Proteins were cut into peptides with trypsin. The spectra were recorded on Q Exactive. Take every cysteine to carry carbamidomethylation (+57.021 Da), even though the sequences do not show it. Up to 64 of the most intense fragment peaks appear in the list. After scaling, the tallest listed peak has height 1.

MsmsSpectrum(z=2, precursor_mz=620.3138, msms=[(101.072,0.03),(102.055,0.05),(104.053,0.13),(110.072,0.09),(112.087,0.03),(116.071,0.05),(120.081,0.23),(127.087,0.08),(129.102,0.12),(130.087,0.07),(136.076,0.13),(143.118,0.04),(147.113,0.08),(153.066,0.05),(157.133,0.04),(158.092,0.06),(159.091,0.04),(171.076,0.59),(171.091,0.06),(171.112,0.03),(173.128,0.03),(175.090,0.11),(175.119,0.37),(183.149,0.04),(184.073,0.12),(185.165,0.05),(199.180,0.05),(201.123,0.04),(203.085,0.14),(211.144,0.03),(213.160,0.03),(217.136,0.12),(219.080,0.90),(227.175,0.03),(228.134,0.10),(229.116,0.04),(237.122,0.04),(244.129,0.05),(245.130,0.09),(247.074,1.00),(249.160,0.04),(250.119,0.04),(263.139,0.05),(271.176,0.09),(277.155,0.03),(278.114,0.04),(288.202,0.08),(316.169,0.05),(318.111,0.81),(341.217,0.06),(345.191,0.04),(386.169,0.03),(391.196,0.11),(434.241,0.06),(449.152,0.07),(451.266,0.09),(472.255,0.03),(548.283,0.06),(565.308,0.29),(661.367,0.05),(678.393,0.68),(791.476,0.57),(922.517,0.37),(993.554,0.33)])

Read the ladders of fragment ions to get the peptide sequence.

The precursor is at m/z 620.3138, its charge is 2+, and its neutral mass is 1238.613 Da.

y ladder from the C-terminus, baseline water + proton = 19.018:
y1 175.119: +156.101 = R
y2 288.202: +113.083 = L/I
y3 451.266: +163.064 = Y
y4 565.308: +114.042 = N
y5 678.393: +113.085 = L/I
y6 791.476: +113.083 = L/I
y7 922.517: +131.041 = M
y8 993.554: +71.037 = A
Remainder from the last y ion to MH+: 246.07 = a gap consistent with D + M

The b series goes from the N-terminus, and its starting value is a proton (1.007):
b2 247.074: +246.067 = a gap consistent with D + M
b3 318.111: +71.037 = A
b4 449.152: +131.041 = M

What the steps support is [246.067]AMLLNYLR; they leave the rest open. Read L as L or I.

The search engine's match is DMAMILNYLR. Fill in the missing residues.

Gap 246.067 -> DM (246.067)
Whole peptide: calculated 1238.615 Da, measured 1238.613.

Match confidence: confident
Peak assignments:
| m/z | ion |
|---|---|
| 104.05 | immonium M |
| 112.09 | immonium R-NH3 |
| 136.08 | immonium Y |
| 158.09 | y1-NH3 |
| 175.09 | int MA-CO |
| 175.12 | y1 |
| 199.18 | int IL-CO |
| 203.09 | int MA |
| 217.14 | int MI-CO |
| 219.08 | a2 |
| 227.18 | int IL |
| 228.13 | int LN |
| 245.13 | int MI |
| 247.07 | b2 |
| 249.16 | int YL-CO |
| 250.12 | int NY-CO |
| 271.18 | y2-NH3 |
| 277.16 | int YL |
| 278.11 | int NY |
| 288.20 | y2 |
| 316.17 | int AMI |
| 318.11 | b3 |
| 341.22 | int ILN |
| 391.20 | int LNY |
| 434.24 | y3-NH3 |
| 449.15 | b4 |
| 451.27 | y3 |
| 472.26 | int MILN |
| 548.28 | y4-NH3 |
| 565.31 | y4 |
| 661.37 | y5-NH3 |
| 678.39 | y5 |
| 791.48 | y6 |
| 922.52 | y7 |
| 993.55 | y8 |